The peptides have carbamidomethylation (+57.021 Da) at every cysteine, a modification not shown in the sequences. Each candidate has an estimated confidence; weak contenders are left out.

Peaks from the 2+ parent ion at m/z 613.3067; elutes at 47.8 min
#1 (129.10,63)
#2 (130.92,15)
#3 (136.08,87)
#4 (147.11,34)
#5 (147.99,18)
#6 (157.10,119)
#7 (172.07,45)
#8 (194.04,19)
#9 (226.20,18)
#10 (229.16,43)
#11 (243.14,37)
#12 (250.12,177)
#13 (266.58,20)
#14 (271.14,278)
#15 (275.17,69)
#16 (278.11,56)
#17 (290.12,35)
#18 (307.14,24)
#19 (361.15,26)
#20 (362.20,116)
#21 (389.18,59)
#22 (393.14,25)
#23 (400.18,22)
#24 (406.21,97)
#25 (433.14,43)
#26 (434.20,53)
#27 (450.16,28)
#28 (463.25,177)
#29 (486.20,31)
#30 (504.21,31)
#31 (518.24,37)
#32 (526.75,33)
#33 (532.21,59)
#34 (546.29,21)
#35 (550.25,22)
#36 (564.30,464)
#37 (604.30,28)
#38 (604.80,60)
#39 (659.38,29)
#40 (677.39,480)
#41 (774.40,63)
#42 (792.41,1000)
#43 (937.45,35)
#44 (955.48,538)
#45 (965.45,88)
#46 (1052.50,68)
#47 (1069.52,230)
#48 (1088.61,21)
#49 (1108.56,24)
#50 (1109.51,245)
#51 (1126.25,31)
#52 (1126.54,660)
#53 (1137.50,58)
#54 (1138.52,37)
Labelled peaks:
| m/z | ion |
|---|---|
| 147.11 | y(1) +K |
| 275.17 | y(3) +GA |
| 362.20 | y(4) +S |
| 463.25 | y(5) +T |
| 564.30 | y(6) +T |
| 677.39 | y(7) +L |
| 792.41 | y(8) +D |
| 955.48 | y(9) +Y |
| 1069.52 | y(10) +N |
| 1126.54 | y(11) +G |
| 157.10 | b(2) +VG |
| 271.14 | b(3) +N |
| 434.20 | b(4) +Y |
| 546.29 | y(6)-H2O |
| 659.38 | y(7)-H2O |
| 774.40 | y(8)-H2O |
| 1052.50 | y(10)-NH3 |
| 526.75 | y(10)-NH3^2 |
| 1109.51 | y(11)-NH3 |
| 532.21 | b(5)-NH3 |
| 129.10 | a(2) |
| 243.14 | a(3) |
| 406.21 | a(4) |
| 604.30 | precursor-H2O^2 |
| 604.80 | precursor-NH3^2 |
| 172.07 | internal GN |
| 250.12 | internal NY-CO |
| 278.11 | internal NY |
| 393.14 | internal NYD |
| 136.08 | immonium Y |
Sequence: VGNYDLTTSGAK
Assignment confidence: 99%
PTMs: none
Calculated mass: 1224.5986 Da
Precursor error: +0.2 ppm
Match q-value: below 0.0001
Protein: Bacterial extracellular solute-binding protein (FEAC_02050, A0A0D8FX36)
Residues: 208-219
Species: Ferrimicrobium acidiphilum
Measured neutral mass: 1224.599 Da
Stretches of unproven order: G10-A11

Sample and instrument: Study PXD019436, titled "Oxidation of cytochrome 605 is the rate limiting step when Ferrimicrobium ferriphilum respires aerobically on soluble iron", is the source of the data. Material from Ferrimicrobium acidiphilum DSM 19497 was analysed. Recorded for this sample: strain: DSM 19497; material: cells. Digestion enzyme: trypsin. Instrument used: Orbitrap Fusion. Fragmentation used: HCD.